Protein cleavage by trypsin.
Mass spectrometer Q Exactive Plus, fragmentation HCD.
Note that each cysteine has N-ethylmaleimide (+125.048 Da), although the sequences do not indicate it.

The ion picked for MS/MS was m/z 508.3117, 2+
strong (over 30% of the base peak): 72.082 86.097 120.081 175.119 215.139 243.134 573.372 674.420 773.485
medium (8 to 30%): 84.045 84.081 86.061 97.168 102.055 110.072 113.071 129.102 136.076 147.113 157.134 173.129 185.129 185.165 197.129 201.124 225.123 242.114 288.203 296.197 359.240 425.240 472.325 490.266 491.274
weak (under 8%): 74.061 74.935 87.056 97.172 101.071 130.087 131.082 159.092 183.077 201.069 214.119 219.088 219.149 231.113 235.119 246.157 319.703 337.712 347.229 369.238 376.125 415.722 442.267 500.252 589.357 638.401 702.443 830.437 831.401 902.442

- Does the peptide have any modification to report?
  No modifications to list.

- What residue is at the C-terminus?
  R (arginine).

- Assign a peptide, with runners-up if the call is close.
  ELVTTILAR - 0.99

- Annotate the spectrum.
  72.082: Imm-V, 74.061: Imm-T, 84.045: Imm-E-H2O, 86.097: Imm-L/I, 102.055: a1, 157.134: internal-LA-CO, 173.129: internal-VT-CO, 175.119: y1, 185.129: internal-LA, 201.124: internal-VT, 215.139: a2, 225.123: b2-H2O, 243.134: b2, 246.157: y2, 337.712: y6++, 359.240: y3, 425.240: b4-H2O, 472.325: y4, 573.372: y5, 674.420: y6, 773.485: y7